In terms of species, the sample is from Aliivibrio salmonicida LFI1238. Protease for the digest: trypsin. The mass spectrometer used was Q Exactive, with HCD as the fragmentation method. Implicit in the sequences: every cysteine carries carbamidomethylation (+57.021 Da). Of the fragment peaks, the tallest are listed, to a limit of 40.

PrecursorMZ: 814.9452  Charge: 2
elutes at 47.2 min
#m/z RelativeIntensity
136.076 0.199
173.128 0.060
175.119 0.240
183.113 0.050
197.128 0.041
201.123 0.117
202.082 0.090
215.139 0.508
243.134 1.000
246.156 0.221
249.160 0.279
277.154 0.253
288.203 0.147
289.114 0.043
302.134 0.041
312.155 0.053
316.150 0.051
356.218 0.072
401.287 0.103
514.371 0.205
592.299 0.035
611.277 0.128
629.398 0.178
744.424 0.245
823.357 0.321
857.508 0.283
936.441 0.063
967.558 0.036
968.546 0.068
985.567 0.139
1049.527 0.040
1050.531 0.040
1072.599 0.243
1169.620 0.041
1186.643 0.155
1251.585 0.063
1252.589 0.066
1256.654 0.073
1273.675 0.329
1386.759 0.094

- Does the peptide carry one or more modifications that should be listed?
  Nope.

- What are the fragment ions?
    175.119 y_1+
  288.203 y_2+
  401.287 y_3+
  514.371 y_4+
  629.398 y_5+
  744.424 y_6+
  857.508 y_7+
  985.567 y_8+
  1072.599 y_9+
  1186.643 y_10+
  1273.675 y_11+
  1386.759 y_12+
  243.134 b_2+
  356.218 b_3+
  967.558 y_8-H2O+
  968.546 y_8-NH3+
  1169.620 y_10-NH3+
  1256.654 y_11-NH3+
  215.139 a_2+
  173.128 int. IS-CO
  183.113 int. IS-H2O
  201.123 int. IS
  202.082 int. SN
  289.114 int. SNS

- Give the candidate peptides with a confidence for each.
  IEISNSQLDDLIIR
Posterior probability: 0.99
Likely co-fragmented peptide: YLVSDLIPDSYDAR/2 at m/z 813.90, with y_2+ 246.156, b_2+ 277.154, y_5+ 611.277, y_7+ 823.357, y_8+ 936.441, y_9+ 1049.527, y_11+ 1251.585